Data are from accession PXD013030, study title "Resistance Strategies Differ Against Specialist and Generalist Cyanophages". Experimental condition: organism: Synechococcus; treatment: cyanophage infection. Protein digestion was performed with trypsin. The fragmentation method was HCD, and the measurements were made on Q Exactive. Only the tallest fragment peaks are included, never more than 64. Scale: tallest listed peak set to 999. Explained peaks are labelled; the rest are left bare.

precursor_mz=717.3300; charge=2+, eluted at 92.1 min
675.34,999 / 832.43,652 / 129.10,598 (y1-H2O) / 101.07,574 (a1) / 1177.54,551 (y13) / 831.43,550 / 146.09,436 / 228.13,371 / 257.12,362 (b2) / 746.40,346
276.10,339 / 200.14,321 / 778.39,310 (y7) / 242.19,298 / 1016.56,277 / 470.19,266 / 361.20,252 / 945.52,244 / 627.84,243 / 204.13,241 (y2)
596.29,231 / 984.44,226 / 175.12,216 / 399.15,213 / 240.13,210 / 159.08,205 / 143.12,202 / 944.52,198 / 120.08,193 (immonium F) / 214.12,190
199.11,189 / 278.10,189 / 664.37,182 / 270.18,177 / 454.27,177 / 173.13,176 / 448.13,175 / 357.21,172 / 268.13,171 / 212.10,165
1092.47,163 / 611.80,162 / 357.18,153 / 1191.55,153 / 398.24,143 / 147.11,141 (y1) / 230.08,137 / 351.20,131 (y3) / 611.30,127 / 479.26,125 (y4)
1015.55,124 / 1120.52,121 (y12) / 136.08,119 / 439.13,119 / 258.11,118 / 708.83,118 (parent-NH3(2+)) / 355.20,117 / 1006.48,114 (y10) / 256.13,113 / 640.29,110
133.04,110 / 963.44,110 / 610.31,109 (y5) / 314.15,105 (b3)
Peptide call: (cam)-AQGGGGGNPAMQFGK
Match probability: 70%
Also possible: anything else, 30%
Neutral mass: 1432.645 Da